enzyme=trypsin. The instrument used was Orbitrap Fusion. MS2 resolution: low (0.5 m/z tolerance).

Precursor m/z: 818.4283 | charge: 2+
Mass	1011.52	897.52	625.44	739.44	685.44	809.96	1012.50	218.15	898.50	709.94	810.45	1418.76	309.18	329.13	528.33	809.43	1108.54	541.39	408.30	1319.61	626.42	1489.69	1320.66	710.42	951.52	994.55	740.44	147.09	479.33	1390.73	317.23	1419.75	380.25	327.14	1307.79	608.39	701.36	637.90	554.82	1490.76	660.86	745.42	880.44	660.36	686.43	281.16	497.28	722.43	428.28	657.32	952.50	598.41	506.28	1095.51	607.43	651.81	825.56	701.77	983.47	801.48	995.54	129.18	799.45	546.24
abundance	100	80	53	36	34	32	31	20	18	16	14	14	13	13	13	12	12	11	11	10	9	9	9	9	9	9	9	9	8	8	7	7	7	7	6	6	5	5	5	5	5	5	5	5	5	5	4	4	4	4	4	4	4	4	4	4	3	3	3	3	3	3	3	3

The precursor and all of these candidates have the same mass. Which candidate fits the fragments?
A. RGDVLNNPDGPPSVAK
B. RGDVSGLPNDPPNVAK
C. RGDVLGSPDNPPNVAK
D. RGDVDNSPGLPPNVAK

Answer: C
Matched b and y ions by option: 16 for A, 21 for B, 25 for C and 21 for D.

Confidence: near certain, 99%
Assignments: 1011.52: b10, 897.52: b9, 625.44: y6, 739.44: y7, 685.44: b7, 1012.50: b10 M+1, 218.15: y2, 898.50: b9 M+1, 709.94: b14++, 1418.76: b14, 329.13: b3, 528.33: y5, 809.43: prec-H2O++, 1108.54: b11, 541.39: b5, 1319.61: b13, 626.42: y6 M+1, 1489.69: b15, 1320.66: b13 M+1, 951.52: y9, 994.55: b10-NH3, 147.09: y1, 1390.73: a14, 317.23: y3, 1419.75: b14 M+1, 1307.79: y13, 608.39: y6-NH3, 554.82: b11++, 1490.76: b15 M+1, 745.42: b15++, 880.44: b9-NH3, 660.36: b13++, 686.43: b7 M+1, 722.43: y7-NH3, 428.28: b4, 657.32: a7, 952.50: y9 M+1, 598.41: b6, 506.28: b10++, 1095.51: y11, 607.43: y6-H2O, 983.47: a10, 995.54: b10-NH3 M+1